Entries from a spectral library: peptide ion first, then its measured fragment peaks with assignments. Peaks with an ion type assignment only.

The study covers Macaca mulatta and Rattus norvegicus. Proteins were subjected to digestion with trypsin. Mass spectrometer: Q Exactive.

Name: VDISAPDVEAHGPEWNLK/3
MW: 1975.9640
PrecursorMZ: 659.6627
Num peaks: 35
147.1122 367 y1
159.0911 125 W immonium
169.0968 360 int AP
183.1122 223 int IS-H2O
187.1073 412 a2
201.1225 449 int IS
213.0865 476 int PD
215.1019 654 b2
229.1172 181 int DI
260.1955 187 y2
284.1225 112 int APD
298.1393 243 int DIS-H2O
312.1539 267 int PDV
316.1477 108 int DIS
357.2111 139 y3-NH3
374.2400 180 y3
397.2054 113 b4-H2O
441.1937 264 int PDVE
512.2338 205 int PDVEA
560.3201 222 y4
640.3208 204 y11²⁺
649.2879 238 int PDVEAH
697.8385 114 y12²⁺
746.3621 999 y13²⁺
781.8804 245 y14²⁺
786.4092 261 y6
825.3973 260 y15²⁺
825.8945 297 y15²⁺+i
843.4330 915 y7
980.4901 533 y8
1051.5269 369 y9
1180.5726 274 y10
1279.6329 90 y11
1394.6637 125 y12
1491.7151 251 y13
Assignment confidence: very strong, 99%

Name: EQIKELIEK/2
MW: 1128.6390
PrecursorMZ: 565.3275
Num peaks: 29
84.0449 279 E-H2O immonium
84.0812 652 K-NH3 immonium
86.0968 999 L/I immonium
101.0711 124 Q immonium
102.0553 260 a1
129.1022 858 y1-H2O
130.0862 280 y1-NH3
147.1126 474 y1
215.1384 44 int EL-CO
240.0975 210 b2-H2O
241.0808 64 b2-NH3
242.1855 44 int IK
243.1335 66 int EL
258.1078 259 b2
258.1443 255 y2-H2O
276.1545 188 y2
371.1879 63 b3
389.2395 66 y3
484.3130 92 y4-H2O
492.2928 47 y8-NH3²⁺
502.3226 82 y4
556.3199 355 precursor-H2O²⁺
610.3172 84 b5-H2O
613.3545 68 y5-H2O
631.3654 130 y5
723.4037 92 b6-H2O
741.4189 69 b6
759.4598 230 y6
872.5425 159 y7
Assignment confidence: very strong, 99%

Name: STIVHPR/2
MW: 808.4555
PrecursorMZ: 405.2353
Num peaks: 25
60.0448 108 a1
70.0655 309 P immonium
72.0811 166 V immonium
74.0602 83 T immonium
86.0966 999 L/I immonium
110.0711 247 H immonium
112.0869 25 R-NH3 immonium
158.0914 30 y1-NH3
161.0914 271 a2
171.0753 89 b2-H2O
175.1182 334 y1
187.1434 131 int TI-CO
189.0861 257 b2
215.1383 53 int TI
237.1335 69 int VH
254.6523 138 y4²⁺
255.1438 87 y2-NH3
272.1703 391 y2
284.1587 260 b3-H2O
302.1684 77 b3
311.1936 129 y5²⁺
350.2163 71 int IVH
409.2284 625 y3
508.2964 808 y4
621.3798 446 y5
Assignment confidence: very strong, 99%

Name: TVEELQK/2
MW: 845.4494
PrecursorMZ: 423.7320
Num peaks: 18
72.0812 172 V immonium
74.0605 43 a1
84.0447 72 E-H2O immonium
84.0811 188 K-NH3 immonium
86.0967 999 L/I immonium
101.0710 68 Q immonium
102.0549 69 E immonium
129.1020 290 y1-H2O
130.0858 71 y1-NH3
147.1123 122 y1
173.1279 311 a2
201.1223 96 b2
257.1602 24 y2-H2O
258.1427 42 y2-NH3
275.1704 32 y2
388.2540 40 y3
517.2969 36 y4
646.3369 70 y5
Assignment confidence: very strong, 99%